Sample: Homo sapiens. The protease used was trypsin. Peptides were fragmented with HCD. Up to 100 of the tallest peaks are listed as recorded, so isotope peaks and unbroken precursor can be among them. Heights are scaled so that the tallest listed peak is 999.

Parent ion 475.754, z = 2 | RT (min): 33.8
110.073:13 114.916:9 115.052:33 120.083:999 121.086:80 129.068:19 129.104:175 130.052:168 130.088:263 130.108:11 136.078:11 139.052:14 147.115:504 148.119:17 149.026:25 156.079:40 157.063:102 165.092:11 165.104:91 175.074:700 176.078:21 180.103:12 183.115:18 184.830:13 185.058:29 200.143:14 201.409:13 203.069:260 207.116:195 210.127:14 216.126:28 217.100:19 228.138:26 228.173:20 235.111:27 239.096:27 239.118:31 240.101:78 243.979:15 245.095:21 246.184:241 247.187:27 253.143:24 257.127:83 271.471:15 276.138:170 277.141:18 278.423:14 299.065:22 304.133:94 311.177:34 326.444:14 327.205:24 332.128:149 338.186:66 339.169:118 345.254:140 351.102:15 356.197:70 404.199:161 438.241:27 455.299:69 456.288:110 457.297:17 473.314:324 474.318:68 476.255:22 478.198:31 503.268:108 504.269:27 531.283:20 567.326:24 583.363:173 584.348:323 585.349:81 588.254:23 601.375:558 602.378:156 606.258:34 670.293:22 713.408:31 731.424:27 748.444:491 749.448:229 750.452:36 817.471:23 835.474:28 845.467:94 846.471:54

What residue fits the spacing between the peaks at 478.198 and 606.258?
Gap of 128.060 observed, consistent with residue mass 128.059 for glutamine (Q).

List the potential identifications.
#1 DSFQQVVK 0.99

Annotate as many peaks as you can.
147.115 = y1, 246.184 = y2, 345.254 = y3, 473.314 = y4, 601.375 = y5, 748.444 = y6, 835.474 = y7, 203.069 = b2, 478.198 = b4, 606.258 = b5, 129.104 = y1-H2O, 130.088 = y1-NH3, 228.173 = y2-H2O, 456.288 = y4-NH3, 584.348 = y5-NH3, 731.424 = y6-NH3, 817.471 = y7-H2O, 185.058 = b2-H2O, 332.128 = b3-H2O, 588.254 = b5-H2O, 175.074 = a2, 200.143 = internal QV-CO, 207.116 = internal SF-CO, 217.100 = internal SF-H2O, 228.138 = internal QV, 235.111 = internal SF, 257.127 = internal QQ, 276.138 = internal FQ, 327.205 = internal QVV, 356.197 = internal QQV, 404.199 = internal FQQ, 503.268 = internal FQQV, 120.083 = F immonium, 121.086 = F immonium M+1, 130.108 = y1-H2O M+1, 148.119 = y1 M+1, 176.078 = a2 M+1, 247.187 = y2 M+1, 277.141 = internal FQ M+1, 474.318 = y4 M+1, 504.269 = internal FQQV M+1, 585.349 = y5-NH3 M+1, 602.378 = y5 M+1, 749.448 = y6 M+1, 750.452 = y6 M+2

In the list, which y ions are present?
y1, y2, y3, y4, y5, y6 and y7.